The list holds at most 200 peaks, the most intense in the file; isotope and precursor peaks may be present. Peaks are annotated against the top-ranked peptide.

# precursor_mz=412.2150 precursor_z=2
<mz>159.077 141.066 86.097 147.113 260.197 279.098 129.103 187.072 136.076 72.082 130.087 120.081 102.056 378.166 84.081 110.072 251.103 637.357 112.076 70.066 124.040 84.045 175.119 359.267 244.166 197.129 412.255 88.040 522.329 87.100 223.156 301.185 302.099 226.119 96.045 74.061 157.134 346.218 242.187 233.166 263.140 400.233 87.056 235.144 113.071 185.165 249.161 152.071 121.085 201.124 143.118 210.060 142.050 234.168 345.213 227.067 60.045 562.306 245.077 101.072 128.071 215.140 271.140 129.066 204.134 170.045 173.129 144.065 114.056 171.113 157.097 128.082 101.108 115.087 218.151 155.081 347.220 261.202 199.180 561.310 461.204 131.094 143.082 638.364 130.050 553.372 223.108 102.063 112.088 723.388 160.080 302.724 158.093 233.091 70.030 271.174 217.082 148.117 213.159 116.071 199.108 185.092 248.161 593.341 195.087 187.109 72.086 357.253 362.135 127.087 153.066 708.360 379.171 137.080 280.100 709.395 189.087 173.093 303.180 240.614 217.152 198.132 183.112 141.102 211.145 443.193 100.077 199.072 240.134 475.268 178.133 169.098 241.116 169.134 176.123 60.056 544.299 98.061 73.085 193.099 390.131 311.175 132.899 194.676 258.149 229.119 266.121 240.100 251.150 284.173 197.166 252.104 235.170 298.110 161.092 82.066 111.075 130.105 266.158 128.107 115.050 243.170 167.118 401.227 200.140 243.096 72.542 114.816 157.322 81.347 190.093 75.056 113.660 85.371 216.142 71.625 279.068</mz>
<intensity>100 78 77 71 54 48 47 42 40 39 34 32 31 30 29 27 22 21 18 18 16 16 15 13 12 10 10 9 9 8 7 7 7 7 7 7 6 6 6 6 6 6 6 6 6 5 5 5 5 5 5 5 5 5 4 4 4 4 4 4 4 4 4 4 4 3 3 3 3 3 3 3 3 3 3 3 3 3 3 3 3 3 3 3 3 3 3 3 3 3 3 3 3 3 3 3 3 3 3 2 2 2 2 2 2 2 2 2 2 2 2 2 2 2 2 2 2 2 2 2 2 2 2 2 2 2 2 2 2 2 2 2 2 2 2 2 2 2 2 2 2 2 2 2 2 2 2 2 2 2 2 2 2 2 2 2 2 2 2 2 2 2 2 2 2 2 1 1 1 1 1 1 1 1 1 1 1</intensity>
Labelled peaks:
mz,ion
72.082,V immonium
73.085,V immonium+i
84.045,E-18 immonium
84.081,K-17 immonium
86.097,L/I immonium
87.100,L/I immonium+i
88.040,D immonium
101.108,K immonium
102.056,E immonium
129.103,y1-18
130.087,y1-17
130.105,y1-18+i
136.076,Y immonium
137.080,Y immonium+i
147.113,y1
148.117,y1+i
159.077,a2
160.080,a2+i
185.165,int(VL-28)
187.072,b2
213.159,int(VL)
217.082,int(ED-28)
227.067,int(ED-18)
235.144,int(YV-28)
242.187,y2-18
243.170,y2-17
245.077,int(ED)
251.103,int(DY-28)
252.104,int(DY-28)+i
260.197,y2
261.202,y2+i
263.140,int(YV)
279.098,int(DY)
280.100,int(DY)+i
302.099,b3
359.267,y3
378.166,int(DYV)
379.171,int(DYV)+i
522.329,y4
637.357,y5
638.364,y5+i
Putative peptide: GEDYVLK
Reliability: 0.95
Modifications: none; Monoisotopic mass: 822.4123 Da; Precursor mass error: +3.8 ppm; Matched intensity: 58%; Bond coverage: 5 of 6; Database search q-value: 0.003; Taxon: Caenorhabditis elegans; Measured neutral mass: 822.415 Da

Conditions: The study's record names Caenorhabditis elegans and Homo sapiens. Cleaved with trypsin. Note that the data were acquired on Q Exactive HF with HCD fragmentation.